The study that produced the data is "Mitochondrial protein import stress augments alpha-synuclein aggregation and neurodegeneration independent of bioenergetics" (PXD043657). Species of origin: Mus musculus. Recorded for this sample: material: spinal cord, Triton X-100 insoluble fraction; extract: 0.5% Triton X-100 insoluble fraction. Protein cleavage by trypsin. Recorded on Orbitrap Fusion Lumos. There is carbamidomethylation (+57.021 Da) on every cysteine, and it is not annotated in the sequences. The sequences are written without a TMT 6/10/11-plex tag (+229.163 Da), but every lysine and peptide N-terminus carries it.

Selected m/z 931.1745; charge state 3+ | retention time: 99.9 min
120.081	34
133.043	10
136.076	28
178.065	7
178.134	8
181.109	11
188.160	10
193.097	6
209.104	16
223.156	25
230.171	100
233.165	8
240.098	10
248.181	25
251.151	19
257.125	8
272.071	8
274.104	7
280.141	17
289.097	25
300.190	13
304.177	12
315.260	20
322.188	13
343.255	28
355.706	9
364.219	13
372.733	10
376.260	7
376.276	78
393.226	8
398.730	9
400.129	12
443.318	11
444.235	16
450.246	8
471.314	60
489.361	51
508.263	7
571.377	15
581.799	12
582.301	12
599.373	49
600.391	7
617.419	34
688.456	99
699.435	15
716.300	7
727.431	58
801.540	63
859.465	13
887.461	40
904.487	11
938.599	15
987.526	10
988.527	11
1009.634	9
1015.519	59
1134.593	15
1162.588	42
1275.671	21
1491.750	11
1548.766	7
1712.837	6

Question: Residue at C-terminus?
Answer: Lysine [K].

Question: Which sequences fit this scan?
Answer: {"LQQQCQFITDGYAAHLAQLK": "near certain, 99%"}

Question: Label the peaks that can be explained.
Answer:
mz,ion
120.08,imm. F
133.04,imm. C(cam)
136.08,imm. Y
181.11,internal AH-CO
209.10,internal AH
223.16,internal HL-CO
230.17,whole tag
251.15,internal HL
257.13,internal QQ
274.10,internal TDG
280.14,internal AAH
289.10,internal QC
315.26,a1
322.19,internal AHL
343.26,b1
376.28,y1
393.23,internal AAHL
443.32,a2
450.25,internal HLAQ
471.31,b2
489.36,y2
571.38,a3
599.37,b3
600.39,y3-NH3
617.42,y3
688.46,y4
699.44,a4
727.43,b4
801.54,y5
859.47,a5
887.46,b5
938.60,y6
987.53,a6
988.53,a6 iso1
1009.63,y7
1015.52,b6
1134.59,a7
1162.59,b7
1275.67,b8
1491.75,b10
1548.77,b11

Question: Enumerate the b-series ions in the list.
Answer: b1, b2, b3, b4, b5, b6, b7, b8, b10 and b11.

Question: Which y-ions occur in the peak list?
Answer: y1, y2, y3, y4, y5, y6 and y7.

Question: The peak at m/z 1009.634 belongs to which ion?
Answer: That's y7 at m/z 1009.634, in other words the last 7 residues (AHLAQLK), charge 1+.

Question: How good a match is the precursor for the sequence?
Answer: Calculation gives m/z 931.1704, hence an error of +4.4 ppm.